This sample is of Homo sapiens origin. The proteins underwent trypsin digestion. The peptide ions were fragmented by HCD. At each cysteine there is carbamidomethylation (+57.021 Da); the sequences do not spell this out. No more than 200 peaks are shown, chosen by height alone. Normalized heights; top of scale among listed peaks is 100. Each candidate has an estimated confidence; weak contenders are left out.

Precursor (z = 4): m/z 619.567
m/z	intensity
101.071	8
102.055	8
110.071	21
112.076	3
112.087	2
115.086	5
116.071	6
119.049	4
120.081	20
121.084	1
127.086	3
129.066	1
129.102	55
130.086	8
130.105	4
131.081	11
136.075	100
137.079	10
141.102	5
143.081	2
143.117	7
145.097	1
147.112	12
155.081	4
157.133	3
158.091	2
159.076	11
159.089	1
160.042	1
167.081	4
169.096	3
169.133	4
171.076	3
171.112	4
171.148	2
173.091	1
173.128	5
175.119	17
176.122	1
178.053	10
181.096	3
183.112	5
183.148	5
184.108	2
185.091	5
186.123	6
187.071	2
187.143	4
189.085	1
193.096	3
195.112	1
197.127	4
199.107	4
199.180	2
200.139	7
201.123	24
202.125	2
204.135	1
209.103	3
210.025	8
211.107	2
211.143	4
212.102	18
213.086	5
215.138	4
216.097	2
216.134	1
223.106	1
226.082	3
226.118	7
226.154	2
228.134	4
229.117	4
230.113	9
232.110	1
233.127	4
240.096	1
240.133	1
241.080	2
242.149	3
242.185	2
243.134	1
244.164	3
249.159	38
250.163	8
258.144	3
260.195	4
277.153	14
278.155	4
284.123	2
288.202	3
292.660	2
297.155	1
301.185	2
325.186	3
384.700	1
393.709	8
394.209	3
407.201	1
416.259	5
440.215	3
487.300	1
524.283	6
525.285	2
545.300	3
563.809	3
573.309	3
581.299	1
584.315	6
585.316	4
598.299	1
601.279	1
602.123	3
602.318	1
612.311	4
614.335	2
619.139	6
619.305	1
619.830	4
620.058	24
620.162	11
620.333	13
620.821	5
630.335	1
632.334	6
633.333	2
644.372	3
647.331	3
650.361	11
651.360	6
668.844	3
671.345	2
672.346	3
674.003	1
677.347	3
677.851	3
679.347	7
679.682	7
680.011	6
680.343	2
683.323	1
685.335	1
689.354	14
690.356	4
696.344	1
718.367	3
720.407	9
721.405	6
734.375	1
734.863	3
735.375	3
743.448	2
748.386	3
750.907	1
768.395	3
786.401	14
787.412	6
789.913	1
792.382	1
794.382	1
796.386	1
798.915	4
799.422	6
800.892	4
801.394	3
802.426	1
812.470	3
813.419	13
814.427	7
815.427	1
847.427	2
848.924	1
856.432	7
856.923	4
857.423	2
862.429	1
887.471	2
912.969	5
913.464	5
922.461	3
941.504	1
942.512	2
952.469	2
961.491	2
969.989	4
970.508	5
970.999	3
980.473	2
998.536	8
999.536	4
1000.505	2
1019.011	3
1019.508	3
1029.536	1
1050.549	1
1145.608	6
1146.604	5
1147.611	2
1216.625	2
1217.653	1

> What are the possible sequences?
YLYPNIDKDHAFGKYYSRPK
Match confidence: 0.99

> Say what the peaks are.
immonium Y 136.08; y(1)-H2O 129.10; a(2) 249.16; immonium H 110.07; immonium F 120.08; b(2) 277.15; y(6) 813.42; y(1) 147.11; y(5) 650.36; immonium Y M+1 137.08; y(8) 998.54; y(1)-NH3 130.09; a(2) M+1 250.16; y(17)³⁺ 679.35; y(6) M+1 814.43; y(14)²⁺ 856.43; y(17)³⁺ M+1 679.68; y(13)²⁺ M+1 799.42; y(9) 1145.61; y(17)³⁺ M+2 680.01; y(5) M+1 651.36; y(15)²⁺ M+1 913.46; y(9) M+1 1146.60; y(15)²⁺ 912.97; y(1)-H2O M+1 130.11; y(16)²⁺ 969.99; y(13)²⁺ 798.92; y(8) M+1 999.54; b(2) M+1 278.16; y(11)-NH3²⁺ 668.84; y(9)²⁺ 573.31; y(2) 244.16; y(11)²⁺ M+1 677.85; y(11)²⁺ 677.35; b(3) 440.22; internal PNI 325.19; y(12)²⁺ 734.86; y(2)-H2O 226.15; y(17)³⁺ M+3 680.34; immonium R-NH3 112.09; y(14)-H2O²⁺ 847.43; y(9) M+2 1147.61; y(6)-NH3 796.39; internal YSR 407.20; y(13)-H2O²⁺ 789.91; y(4) 487.30; immonium F M+1 121.08; y(6) M+2 815.43